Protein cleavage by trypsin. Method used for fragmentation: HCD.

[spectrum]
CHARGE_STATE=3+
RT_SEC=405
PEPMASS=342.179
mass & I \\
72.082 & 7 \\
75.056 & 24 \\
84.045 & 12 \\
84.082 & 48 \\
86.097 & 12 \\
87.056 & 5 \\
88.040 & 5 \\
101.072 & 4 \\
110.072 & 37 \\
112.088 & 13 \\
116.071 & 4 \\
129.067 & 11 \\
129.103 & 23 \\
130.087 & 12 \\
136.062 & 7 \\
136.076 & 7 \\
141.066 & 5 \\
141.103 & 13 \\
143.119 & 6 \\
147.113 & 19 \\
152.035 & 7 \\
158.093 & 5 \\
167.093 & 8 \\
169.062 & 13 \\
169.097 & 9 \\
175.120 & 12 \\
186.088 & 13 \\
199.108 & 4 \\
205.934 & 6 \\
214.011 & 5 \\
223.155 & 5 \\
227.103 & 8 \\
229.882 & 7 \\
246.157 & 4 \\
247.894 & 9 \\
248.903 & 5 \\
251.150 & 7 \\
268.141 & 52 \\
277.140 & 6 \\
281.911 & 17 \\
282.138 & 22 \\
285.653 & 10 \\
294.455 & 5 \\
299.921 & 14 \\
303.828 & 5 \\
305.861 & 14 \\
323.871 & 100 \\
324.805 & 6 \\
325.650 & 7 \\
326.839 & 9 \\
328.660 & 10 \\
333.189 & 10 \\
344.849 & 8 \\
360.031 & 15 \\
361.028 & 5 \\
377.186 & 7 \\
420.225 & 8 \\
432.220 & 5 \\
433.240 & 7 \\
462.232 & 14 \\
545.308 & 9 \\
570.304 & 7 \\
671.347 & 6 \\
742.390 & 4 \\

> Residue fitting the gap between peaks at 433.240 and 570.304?
The difference is 137.064, which corresponds to histidine (H), residue mass 137.059.

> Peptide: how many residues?
Residue count: 10.

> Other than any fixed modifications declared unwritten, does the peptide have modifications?
None to report.

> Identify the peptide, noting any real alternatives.
GQPATHGQTK
Confidence: high, 99%

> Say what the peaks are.
84.05 = imm(Q-NH3); 84.08 = imm(K-NH3); 101.07 = imm(Q); 110.07 = imm(H); 116.07 = y2-NH3++; 129.10 = y1-H2O; 130.09 = y1-NH3; 147.11 = y1; 158.09 = a2; 169.06 = b2-NH3; 186.09 = b2; 277.14 = y5-NH3++; 285.65 = y5++; 420.23 = y8++; 433.24 = y4; 570.30 = y5; 671.35 = y6; 742.39 = y7

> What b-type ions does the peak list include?
b2.

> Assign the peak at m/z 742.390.
Peak at m/z 742.390, assigned y7: the last 7 residues (ATHGQTK), charge 1+.

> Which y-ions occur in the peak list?
y1, y4, y5, y6, y7 and y8.